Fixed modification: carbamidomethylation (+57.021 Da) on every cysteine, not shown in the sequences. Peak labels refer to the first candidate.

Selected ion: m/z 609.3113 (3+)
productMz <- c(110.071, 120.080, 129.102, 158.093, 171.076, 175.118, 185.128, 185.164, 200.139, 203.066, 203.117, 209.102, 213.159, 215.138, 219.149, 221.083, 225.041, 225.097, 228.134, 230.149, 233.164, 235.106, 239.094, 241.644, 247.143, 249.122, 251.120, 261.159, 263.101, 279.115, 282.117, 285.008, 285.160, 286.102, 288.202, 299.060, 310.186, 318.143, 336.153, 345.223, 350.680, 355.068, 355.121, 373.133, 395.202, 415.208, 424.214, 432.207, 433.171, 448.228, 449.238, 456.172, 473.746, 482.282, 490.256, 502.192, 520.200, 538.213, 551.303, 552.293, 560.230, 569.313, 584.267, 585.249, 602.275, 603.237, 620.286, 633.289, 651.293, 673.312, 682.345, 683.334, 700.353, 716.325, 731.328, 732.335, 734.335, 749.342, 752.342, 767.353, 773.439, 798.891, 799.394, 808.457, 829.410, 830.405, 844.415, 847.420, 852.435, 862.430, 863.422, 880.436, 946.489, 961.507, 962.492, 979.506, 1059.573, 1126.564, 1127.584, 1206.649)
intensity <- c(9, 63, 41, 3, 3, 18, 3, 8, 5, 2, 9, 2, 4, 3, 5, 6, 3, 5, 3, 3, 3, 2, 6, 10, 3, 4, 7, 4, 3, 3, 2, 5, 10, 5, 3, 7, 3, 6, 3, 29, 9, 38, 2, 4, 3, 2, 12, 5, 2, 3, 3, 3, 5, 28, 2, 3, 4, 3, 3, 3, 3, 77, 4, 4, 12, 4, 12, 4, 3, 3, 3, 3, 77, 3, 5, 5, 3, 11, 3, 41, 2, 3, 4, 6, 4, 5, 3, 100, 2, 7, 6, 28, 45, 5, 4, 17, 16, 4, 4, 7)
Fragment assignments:
175.12	y1 +R
288.20	y2 +I
345.22	y3 +G
482.28	y4 +H
241.64	y4^2+
569.31	y5 +S
285.16	y5^2+
700.35	y6 +M
350.68	y6^2+
847.42	y7 +F
424.21	y7^2+
946.49	y8 +V
473.75	y8^2+
1059.57	y9 +L
1206.65	y10 +F
798.89	y14^2+
230.15	b2 +KT
432.21	b4 +SD
620.29	b6 +ST
767.35	b7 +F
880.44	b8 +L
979.51	b9 +V
490.26	b9^2+
1126.56	b10 +F
158.09	y1-NH3
551.30	y5-H2O
682.35	y6-H2O
829.41	y7-H2O
415.21	y7-H2O^2+
251.12	b5-H2O^2+
602.28	b6-H2O
749.34	b7-H2O
862.43	b8-H2O
185.16	LV-CO internal
203.07	SD internal
213.16	LV internal
219.15	VF-CO internal
225.10	SH internal
233.16	FL-CO internal
247.14	VF internal
249.12	TF internal
261.16	FL internal
279.12	FM internal
282.12	SHG internal
318.14	STF-H2O internal
336.15	STF internal
395.20	SHGI internal
449.24	STFL internal
110.07	Imm-H
120.08	Imm-F
799.39	y14^2+ 13C
First choice: KTSDSTFLVFMSHGIR [secure, 99%]
Molecular formula: C81H128N22O24S
Theoretical neutral mass: 1824.9193 Da
Precursor error: -3.9 ppm
Share of listed intensity explained: 74%
Protein: Caspase-1 (CASP1, P29466)
Location: 225-240
Species: Homo sapiens
Measured neutral mass: 1824.912 Da
Order not fixed by the main ion series: K1-T2, S3-D4, S5-T6

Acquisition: The biological source of the sample is Homo sapiens. Ions fragmented via HCD.